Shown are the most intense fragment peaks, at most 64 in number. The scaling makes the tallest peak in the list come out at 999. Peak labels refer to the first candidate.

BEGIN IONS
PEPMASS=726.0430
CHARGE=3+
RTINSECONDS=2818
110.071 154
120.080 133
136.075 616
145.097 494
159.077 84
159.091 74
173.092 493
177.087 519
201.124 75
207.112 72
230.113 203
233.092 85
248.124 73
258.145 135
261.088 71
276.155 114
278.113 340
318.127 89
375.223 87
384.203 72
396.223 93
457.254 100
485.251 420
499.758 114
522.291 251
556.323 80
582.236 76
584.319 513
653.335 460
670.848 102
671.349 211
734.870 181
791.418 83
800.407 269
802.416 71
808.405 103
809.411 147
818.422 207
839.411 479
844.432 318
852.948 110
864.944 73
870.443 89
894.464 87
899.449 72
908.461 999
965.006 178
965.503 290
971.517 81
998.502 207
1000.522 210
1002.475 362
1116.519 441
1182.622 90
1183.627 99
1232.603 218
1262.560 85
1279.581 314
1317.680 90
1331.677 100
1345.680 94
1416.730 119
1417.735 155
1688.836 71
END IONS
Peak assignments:
y2+ +TG: 177.09
y3+ +A: 248.12
b2+ +SL: 201.12
b4+ +FH: 485.25
b5+ +V: 584.32
b6+ +S: 671.35
b7+ +F: 818.42
b15++: 844.43
b16++ +Q: 908.46
b17++ +I: 965.01
b18++ +A: 1000.52
y2-H2O+: 159.08
y3-H2O+: 230.11
y13-H2O++: 670.85
b6-H2O+: 653.34
b7-H2O+: 800.41
b16-H2O++: 899.45
a4+: 457.25
a5+: 556.32
internal AT-CO: 145.10
internal AT: 173.09
internal FHV: 384.20
internal PVAQ: 396.22
Imm-H: 110.07
Imm-F: 120.08
Imm-Y: 136.08
b17++ M+1: 965.50
Call: SLFHVSFPYADRPVAQIATG
Certainty: 90%
Modified residues: none | Cleavages seen: 9 of 19 | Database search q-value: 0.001 | Termini: one end was not made by the enzyme

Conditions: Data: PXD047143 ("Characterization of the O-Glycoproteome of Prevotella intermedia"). Sample origin: Prevotella intermedia ATCC 25611 = DSM 20706. The sample: strain: ATCC 25611. Proteolysis: trypsin. Run on Orbitrap Fusion Lumos.